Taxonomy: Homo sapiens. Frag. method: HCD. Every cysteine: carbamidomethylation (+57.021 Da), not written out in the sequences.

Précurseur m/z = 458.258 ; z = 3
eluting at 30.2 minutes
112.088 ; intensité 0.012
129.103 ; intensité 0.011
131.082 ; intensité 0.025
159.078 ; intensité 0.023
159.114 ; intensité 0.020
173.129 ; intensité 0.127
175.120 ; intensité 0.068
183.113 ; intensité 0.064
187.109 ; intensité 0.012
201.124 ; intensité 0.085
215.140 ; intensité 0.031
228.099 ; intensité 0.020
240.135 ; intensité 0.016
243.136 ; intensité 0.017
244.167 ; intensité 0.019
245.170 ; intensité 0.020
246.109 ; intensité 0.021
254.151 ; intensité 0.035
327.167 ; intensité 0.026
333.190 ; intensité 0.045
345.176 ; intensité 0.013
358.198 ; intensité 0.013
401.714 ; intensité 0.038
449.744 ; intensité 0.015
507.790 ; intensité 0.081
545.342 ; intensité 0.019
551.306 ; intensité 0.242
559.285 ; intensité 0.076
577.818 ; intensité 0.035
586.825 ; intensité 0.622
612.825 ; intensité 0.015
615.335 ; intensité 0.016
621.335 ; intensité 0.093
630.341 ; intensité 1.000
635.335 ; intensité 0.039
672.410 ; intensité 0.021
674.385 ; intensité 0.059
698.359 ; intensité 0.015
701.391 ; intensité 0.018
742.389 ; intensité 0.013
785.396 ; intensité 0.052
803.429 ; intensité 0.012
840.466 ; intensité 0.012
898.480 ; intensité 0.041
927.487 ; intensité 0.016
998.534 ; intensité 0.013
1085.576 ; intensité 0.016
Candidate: ISASVLSRPEASR
Est. probability: 99%
Modified residues: none | Calculated monoisotopic mass: 1371.7470 Da | Matched intensity: 88% | Bond coverage: 9 of 12 | Protein: ATP synthase F(0) complex subunit C3, mitochondrial (ATP5MC3, P48201) | Position in protein: 25-37 | Residues whose order the peaks leave open: V5-L6, P9-E10, A11-S12
Fragment assignments:
ion	m/z
y1 +R	175.120
y3 +AS	333.190
y5 +PE	559.285
y6²⁺ +R	358.198
y7²⁺ +S	401.714
y9²⁺ +VL	507.790
y10²⁺ +S	551.306
y11²⁺ +A	586.825
y12²⁺ +S	630.341
b2 +IS	201.124
y6-NH3	698.359
y7-NH3	785.396
y8-NH3	898.480
y8-NH3²⁺	449.744
y11-H2O²⁺	577.818
y12-H2O²⁺	621.335
b2-H2O	183.113
b3-H2O	254.151
a2	173.129
a3	244.167
int SA-CO	131.082
int SA	159.078
int SV-CO	159.114
int SV	187.109
int SAS-H2O	228.099
int SAS	246.109
int SASV	345.176
imm R-NH3	112.088